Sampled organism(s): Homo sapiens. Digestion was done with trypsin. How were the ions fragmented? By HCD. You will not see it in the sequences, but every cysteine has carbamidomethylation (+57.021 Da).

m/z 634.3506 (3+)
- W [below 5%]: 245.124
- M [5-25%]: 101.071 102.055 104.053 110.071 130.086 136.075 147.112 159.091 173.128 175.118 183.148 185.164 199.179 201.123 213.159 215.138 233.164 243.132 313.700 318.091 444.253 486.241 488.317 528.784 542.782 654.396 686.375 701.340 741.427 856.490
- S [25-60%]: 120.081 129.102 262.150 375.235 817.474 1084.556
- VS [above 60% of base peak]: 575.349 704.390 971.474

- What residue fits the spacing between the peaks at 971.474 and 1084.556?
  Gap: 113.082 | Match: leucine or isoleucine (L/I) | Residue mass: 113.084

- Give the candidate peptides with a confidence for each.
  SSRLPLSDDLLESLLSR
Confidence: 0.99

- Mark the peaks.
  102.055 [imm(E)], 173.128 [internal-LS-CO], 175.118 [y1], 201.123 [internal-LS], 215.138 [internal-LE-CO], 243.132 [internal-LE], 245.124 [y2-NH3], 262.150 [y2], 318.091 [internal-SDD], 375.235 [y3], 444.253 [b4], 486.241 [b9++], 488.317 [y4], 542.782 [b10++], 575.349 [y5], 654.396 [b6], 686.375 [y6-H2O], 704.390 [y6], 741.427 [b7], 817.474 [y7], 971.474 [b9], 1084.556 [b10]

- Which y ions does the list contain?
  y1, y2, y3, y4, y5, y6 and y7.

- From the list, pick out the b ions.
  b4, b6, b7, b9 and b10.

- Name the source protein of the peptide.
  EF-hand domain-containing family member C2 (EFHC2, Q5JST6), residues 665 to 681.